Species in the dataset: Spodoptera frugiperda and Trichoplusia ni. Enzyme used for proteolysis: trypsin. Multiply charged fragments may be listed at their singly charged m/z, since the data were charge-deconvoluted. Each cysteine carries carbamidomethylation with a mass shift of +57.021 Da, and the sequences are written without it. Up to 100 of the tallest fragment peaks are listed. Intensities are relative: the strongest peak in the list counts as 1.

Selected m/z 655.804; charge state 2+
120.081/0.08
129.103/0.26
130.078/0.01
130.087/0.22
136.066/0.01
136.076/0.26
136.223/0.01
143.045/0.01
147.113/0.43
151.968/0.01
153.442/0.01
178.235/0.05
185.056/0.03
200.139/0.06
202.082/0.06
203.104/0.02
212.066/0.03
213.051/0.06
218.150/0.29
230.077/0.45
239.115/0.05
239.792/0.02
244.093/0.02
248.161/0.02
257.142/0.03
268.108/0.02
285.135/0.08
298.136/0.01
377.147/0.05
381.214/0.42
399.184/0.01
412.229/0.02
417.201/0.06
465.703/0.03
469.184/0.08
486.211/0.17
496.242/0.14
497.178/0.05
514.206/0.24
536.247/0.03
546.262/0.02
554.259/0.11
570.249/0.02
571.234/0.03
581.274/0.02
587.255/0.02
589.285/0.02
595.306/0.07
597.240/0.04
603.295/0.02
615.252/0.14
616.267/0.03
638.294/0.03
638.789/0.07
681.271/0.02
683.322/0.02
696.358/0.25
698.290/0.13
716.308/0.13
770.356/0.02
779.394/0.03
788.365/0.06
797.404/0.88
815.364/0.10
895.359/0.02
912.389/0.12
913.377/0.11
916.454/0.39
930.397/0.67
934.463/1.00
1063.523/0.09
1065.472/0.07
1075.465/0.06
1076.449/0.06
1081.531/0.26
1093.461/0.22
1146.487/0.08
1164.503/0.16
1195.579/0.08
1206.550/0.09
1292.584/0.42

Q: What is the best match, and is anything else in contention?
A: DNFHTTVDYAK
Confidence in the match: 99%

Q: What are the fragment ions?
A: 120.08 Imm-F, 129.10 y1-H2O, 130.09 y1-NH3, 136.08 Imm-Y, 147.11 y1, 200.14 y2-H2O, 202.08 a2, 203.10 int TT, 212.07 b2-H2O, 213.05 b2-NH3, 218.15 y2, 230.08 b2, 239.12 int HT, 257.14 int FH-CO, 285.14 int FH, 377.15 b3, 381.21 y3, 399.18 b7-H2O(2+), 417.20 int TTVD, 465.70 b8(2+), 486.21 a4, 496.24 y4, 497.18 b4-NH3, 514.21 b4, 587.26 a5, 589.29 y10-H2O(2+), 595.31 y5, 597.24 b5-H2O, 615.25 b5, 696.36 y6, 698.29 b6-H2O, 716.31 b6, 779.39 y7-H2O, 797.40 y7, 815.36 b7, 912.39 b8-H2O, 913.38 b8-NH3, 916.45 y8-H2O, 930.40 b8, 934.46 y8, 1063.52 y9-H2O, 1065.47 a9, 1081.53 y9, 1093.46 b9, 1146.49 b10-H2O, 1164.50 b10, 1195.58 y10

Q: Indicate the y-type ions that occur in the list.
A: y1, y2, y3, y4, y5, y6, y7, y8, y9 and y10.